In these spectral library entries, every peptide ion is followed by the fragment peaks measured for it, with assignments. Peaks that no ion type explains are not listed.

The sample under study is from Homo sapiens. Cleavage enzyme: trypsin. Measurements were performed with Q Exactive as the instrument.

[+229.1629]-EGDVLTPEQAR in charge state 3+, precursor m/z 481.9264
158.092;6.5% = y1-NH3
175.119;16.9% = y1
199.107;7.3% = int(TP)
227.102;7.4% = int(PE)
230.170;18.6% = tag ion
246.155;3.5% = y2
300.658;4.6% = y5++
331.217;3.3% = a1
355.161;6.2% = int(PEQ)
357.188;2.9% = y3-NH3
359.212;6.0% = b1
374.214;11.4% = y3
416.233;3.5% = b2
503.256;12.7% = y4
531.260;100.0% = b3
583.281;3.1% = y5-NH3
600.309;32.4% = y5
602.334;6.4% = a4
630.328;32.4% = b4
701.357;4.7% = y6
715.417;3.6% = a5
743.413;7.2% = b5
Match confidence: 0.99

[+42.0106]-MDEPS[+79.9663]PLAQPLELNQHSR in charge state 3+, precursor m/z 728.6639
110.071;29.2% = H immonium
146.063;44.4% = a1
174.058;74.2% = b1
175.118;98.2% = y1
289.084;19.6% = b2
340.186;20.2% = int(PLE)
527.266;22.3% = y4
641.310;34.2% = y5
754.390;46.3% = y6
883.437;36.5% = y7
996.520;23.2% = y8
1093.571;100.0% = y9
Match confidence: 0.99